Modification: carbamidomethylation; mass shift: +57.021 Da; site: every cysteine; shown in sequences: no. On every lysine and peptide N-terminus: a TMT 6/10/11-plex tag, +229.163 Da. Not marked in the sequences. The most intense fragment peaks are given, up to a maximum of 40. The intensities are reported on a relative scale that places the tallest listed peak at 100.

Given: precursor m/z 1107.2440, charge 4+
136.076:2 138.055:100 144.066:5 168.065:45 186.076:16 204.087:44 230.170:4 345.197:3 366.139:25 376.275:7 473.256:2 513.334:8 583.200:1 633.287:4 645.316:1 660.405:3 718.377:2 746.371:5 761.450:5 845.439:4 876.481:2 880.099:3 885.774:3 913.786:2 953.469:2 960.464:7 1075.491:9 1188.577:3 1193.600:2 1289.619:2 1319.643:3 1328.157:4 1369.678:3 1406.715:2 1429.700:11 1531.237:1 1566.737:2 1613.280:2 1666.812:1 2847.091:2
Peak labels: ox HexNAc fragment 138.055 | ox HexNAc-2H2O 168.065 | ox HexNAc 204.087 | ox HexHexNAc 366.139 | ox HexNAc-H2O 186.076 | Y1^2 1429.700 | b_7 1075.491 | y_2 513.334 | y_1 376.275 | b_6 960.464 | y_4 761.450 | ox HexNAc fragment 144.066 | b_4 746.371 | Y0^2 1328.157 | b_5 845.439 | tag ion 230.170 | b_3 633.287 | b_8 1188.577 | b_1 345.197 | Y0^3 885.774 | y_3 660.405 | Y1^3 953.469 | b_9 1289.619 | y_5 876.481 | b_11 1566.737 | b_2 473.256 | a_4 718.377 | Imm-Y 136.076 | Y2^2 1531.237
Shortlist:
1) DQCIVDDITYNVNDTFHK plus an N-glycan near 1769 Da; its composition is open, taking the precursor as the M+2 isotope peak, highly likely
Precursor neutral mass: 4424.947 Da

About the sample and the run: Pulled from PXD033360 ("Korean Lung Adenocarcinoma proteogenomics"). The specimen is from Homo sapiens. The sample: material: lung tissue; clinical group: never-smoker lung adenocarcinoma without EGFR or ALK alteration; extract: tryptic peptides, high-pH reversed-phase fraction, global proteome; fraction: 11. The sample was digested using trypsin. Which instrument and fragmentation? Q Exactive and HCD.